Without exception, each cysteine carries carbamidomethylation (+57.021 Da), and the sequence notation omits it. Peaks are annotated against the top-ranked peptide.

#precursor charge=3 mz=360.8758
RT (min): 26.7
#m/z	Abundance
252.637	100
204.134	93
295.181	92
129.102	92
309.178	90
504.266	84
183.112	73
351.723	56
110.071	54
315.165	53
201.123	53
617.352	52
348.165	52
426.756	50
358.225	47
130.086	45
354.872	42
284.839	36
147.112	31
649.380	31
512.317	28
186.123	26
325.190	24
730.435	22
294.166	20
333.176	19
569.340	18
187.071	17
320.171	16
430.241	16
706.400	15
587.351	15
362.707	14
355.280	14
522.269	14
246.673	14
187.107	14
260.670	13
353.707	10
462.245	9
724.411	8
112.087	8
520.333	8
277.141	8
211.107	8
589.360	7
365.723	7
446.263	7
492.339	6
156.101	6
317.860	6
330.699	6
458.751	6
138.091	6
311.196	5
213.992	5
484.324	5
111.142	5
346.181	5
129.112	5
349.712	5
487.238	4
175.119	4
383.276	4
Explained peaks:
m/z 147.112: y1+
m/z 204.134: y2+
m/z 333.176: y3+
m/z 446.263: y4+
m/z 358.225: y6++
m/z 426.756: y7++
m/z 284.839: y7+++
m/z 317.860: y8+++
m/z 129.102: y1-H2O+
m/z 130.086: y1-NH3+
m/z 186.123: y2-H2O+
m/z 187.107: y2-NH3+
m/z 315.165: y3-H2O+
m/z 349.712: y6-NH3++
m/z 211.107: b2-H2O+
m/z 348.165: b3-H2O+
m/z 504.266: b4-H2O+
m/z 252.637: b4-H2O++
m/z 617.352: b5-H2O+
m/z 309.178: b5-H2O++
m/z 730.435: b6-H2O+
m/z 365.723: b6-H2O++
m/z 430.241: b7-H2O++
m/z 458.751: b8-H2O++
m/z 201.123: a2+
m/z 354.872: precursor-H2O+++
m/z 187.071: internal EG
m/z 294.166: internal HR
m/z 383.276: internal RLI
m/z 512.317: internal RLIE
m/z 520.333: internal HRLI
m/z 110.071: Imm-H
m/z 112.087: Imm-R-NH3
m/z 129.112: Imm-R
Top candidate: EVHRLIEGK
How sure: confident
Chemical formula: C47H81N15O14
Theoretical neutral mass: 1079.6087 Da
Precursor mass error: -2.9 ppm
Intensity explained: 70%
From protein: Tubulin polymerization-promoting protein (TPPP, O94811)
Residues: 139-147
Taxon: Homo sapiens
Residues whose order the peaks leave open: R4-L5

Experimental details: Organism(s): Homo sapiens. The digest was prepared with trypsin. Fragmentation was done with HCD.